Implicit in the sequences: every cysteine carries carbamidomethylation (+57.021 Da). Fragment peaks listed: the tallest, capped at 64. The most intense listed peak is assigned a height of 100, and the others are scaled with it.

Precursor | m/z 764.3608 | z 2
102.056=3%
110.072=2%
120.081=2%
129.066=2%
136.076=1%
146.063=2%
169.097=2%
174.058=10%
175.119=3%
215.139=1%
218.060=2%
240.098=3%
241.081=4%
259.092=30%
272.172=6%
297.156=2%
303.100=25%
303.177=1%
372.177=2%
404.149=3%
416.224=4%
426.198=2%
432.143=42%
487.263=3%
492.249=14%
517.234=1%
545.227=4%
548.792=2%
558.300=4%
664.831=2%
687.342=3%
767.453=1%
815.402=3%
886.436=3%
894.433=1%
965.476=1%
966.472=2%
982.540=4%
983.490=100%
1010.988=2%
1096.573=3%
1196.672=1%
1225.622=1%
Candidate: [+42.0106]-MEEIPAQEAAGSPR
Confidence in the match: 99%
Elemental formula: C63H102N18O24S; Theoretical neutral mass: 1526.7035 Da; Mass error: +2.3 ppm; Source protein: Zinc finger protein 655 (ZNF655, Q8N720); Location: 1-14; Organism: Homo sapiens
Interpreted peaks: 102.056 -> imm(E), 129.066 -> AG internal, 146.063 -> a1, 169.097 -> PA internal, 174.058 -> b1, 175.119 -> y1, 241.081 -> EE-18 internal, 259.092 -> EE internal, 272.172 -> y2, 297.156 -> PAQ internal, 303.100 -> b2, 372.177 -> EEI internal, 404.149 -> a3, 416.224 -> y4, 426.198 -> PAQE internal, 432.143 -> b3, 487.263 -> y5, 492.249 -> y10(2+), 517.234 -> a4, 545.227 -> b4, 548.792 -> y11(2+), 558.300 -> y6, 687.342 -> y7, 815.402 -> y8, 886.436 -> y9, 965.476 -> y10-18, 966.472 -> y10-17, 983.490 -> y10, 1096.573 -> y11, 1225.622 -> y12

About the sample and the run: The material is from Homo sapiens. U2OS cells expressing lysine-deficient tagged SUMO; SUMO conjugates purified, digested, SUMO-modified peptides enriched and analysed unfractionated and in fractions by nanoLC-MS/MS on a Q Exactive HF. Experimental condition: strain: U2OS; material: cells; method: Q Exactive HF. For digestion, trypsin was used. Fragmentation used: HCD.